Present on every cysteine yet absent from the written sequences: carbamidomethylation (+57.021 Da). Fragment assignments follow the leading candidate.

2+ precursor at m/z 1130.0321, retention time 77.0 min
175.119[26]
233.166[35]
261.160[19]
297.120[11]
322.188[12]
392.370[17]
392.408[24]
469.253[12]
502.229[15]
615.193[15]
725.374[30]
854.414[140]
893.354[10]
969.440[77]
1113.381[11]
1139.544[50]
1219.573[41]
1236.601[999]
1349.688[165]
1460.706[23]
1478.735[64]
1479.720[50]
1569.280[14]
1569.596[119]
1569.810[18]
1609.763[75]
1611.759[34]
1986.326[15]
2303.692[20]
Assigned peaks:
y1 +R	175.119
y2 +F	322.188
y3 +F	469.253
y5 +QQ	725.374
y6 +E	854.414
y7 +D	969.440
y9 +GI	1139.544
y10 +P	1236.601
y11 +L	1349.688
y12 +E	1478.735
y13 +M	1609.763
b2 +FL	261.160
y10-NH3	1219.573
y12-H2O	1460.706
b5-NH3	502.229
b8-NH3	893.354
a2	233.166
Sequence: FLSNGMMELPGIDEQQFFR - 99%
Modified residues: none | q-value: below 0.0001 | Measured neutral mass: 2258.050 Da

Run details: Sample: Schistosoma mansoni. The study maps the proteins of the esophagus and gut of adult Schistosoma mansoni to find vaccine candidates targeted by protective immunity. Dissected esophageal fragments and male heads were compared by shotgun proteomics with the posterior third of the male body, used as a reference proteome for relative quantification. Experimental condition: material: esophageal fragment; time: adult, 45 days after mouse infection. The proteins were cleaved with trypsin.